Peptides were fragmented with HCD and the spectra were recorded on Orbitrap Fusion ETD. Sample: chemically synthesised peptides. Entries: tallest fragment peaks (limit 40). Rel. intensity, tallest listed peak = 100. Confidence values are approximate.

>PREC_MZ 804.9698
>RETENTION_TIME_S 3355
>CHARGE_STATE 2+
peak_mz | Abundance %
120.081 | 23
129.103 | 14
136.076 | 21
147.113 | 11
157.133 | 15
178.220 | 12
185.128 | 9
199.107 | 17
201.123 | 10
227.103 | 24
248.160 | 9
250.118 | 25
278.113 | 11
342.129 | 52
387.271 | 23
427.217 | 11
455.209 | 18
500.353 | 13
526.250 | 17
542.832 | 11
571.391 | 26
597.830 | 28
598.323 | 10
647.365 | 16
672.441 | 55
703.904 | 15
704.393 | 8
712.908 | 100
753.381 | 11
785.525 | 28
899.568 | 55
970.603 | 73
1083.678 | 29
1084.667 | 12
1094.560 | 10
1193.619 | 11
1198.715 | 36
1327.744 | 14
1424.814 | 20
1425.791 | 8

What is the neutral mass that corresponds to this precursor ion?
Subtract 1.00728 from the m/z and multiply the result by 2: 1607.925 Da.

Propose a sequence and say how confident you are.
LAPEDLANLTALRVL
How sure: firm
Competing matches: none close

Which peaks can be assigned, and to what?
157.133 -> a2, 185.128 -> b2, 199.107 -> internal PE-28, 227.103 -> internal PE, 342.129 -> internal PED, 387.271 -> y3, 455.209 -> internal PEDL, 500.353 -> y4, 526.250 -> b5, 571.391 -> y5, 672.441 -> y6, 703.904 -> y13-18(2+), 704.393 -> y13-17(2+), 712.908 -> y13(2+), 785.525 -> y7, 899.568 -> y8, 970.603 -> y9, 1083.678 -> y10, 1084.667 -> y10 isotope, 1198.715 -> y11, 1327.744 -> y12, 1424.814 -> y13

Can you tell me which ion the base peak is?
mz=712.908; ion=y13(2+); description=the last 13 residues (PEDLANLTALRVL), charge 2+